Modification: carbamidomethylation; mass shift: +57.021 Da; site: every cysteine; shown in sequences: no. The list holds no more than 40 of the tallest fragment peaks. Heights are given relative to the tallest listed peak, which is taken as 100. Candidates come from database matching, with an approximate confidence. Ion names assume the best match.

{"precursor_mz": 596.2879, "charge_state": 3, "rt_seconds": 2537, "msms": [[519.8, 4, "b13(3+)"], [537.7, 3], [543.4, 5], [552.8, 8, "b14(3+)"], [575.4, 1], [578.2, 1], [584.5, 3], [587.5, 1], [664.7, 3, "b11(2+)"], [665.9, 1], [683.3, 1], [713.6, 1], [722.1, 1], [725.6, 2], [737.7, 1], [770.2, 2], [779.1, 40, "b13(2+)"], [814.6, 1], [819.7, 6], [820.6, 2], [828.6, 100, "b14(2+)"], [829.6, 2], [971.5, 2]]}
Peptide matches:
1. TFHPDMEIKVEDNVL (0.85)
Modified residues: none | Theoretical neutral mass: 1785.8607 Da | Precursor error: -10.5 ppm | Share of listed intensity explained: 81% | Bonds covered: 3 of 14 | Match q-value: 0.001 | Species: Bacillus subtilis | Cleavage: one end was not made by the enzyme | Residues whose order the peaks leave open: T1-E11, D12-N13

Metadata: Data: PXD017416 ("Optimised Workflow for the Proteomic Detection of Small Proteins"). Sampled organism(s): Bacillus subtilis subsp. subtilis str. 168. Peptides were generated by digestion with trypsin. Note that fragmentation was by CID. Fragment m/z values are accurate only to about 0.5.